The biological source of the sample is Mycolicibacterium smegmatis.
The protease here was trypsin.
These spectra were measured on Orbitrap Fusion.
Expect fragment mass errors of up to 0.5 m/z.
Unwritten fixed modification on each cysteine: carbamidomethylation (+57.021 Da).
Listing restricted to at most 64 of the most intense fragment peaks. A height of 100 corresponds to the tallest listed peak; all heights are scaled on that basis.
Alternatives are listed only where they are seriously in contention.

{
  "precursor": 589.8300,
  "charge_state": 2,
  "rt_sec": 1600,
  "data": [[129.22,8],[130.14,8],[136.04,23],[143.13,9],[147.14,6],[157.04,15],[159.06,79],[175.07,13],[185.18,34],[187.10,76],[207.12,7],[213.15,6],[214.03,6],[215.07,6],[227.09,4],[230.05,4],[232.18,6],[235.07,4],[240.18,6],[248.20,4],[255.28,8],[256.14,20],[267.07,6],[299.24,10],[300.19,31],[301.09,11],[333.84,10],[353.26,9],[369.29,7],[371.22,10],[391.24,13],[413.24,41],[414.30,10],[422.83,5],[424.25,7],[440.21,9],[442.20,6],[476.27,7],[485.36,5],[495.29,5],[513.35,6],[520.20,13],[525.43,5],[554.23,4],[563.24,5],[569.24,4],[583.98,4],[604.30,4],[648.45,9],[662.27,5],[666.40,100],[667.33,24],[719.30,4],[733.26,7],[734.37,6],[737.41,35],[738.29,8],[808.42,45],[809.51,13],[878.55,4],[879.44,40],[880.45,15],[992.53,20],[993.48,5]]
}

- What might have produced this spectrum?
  {"SVLAAAPGVHEK": 0.99}

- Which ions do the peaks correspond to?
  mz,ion
666.40,y6
159.06,a2
187.10,b2
808.42,y8
413.24,y3
879.44,y9
737.41,y7
300.19,b3
992.53,y10
880.45,y9 iso1
809.51,y8 iso1
333.84,y6(2+)
371.22,b4
440.21,y9(2+)
353.26,b4-H2O
738.29,y7 iso1
369.29,y7(2+)
424.25,b5-H2O
513.35,b6
442.20,b5
147.14,y1
993.48,y10 iso1
485.36,a6
569.24,y5
719.30,y7-H2O

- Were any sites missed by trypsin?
  Missed sites: 0.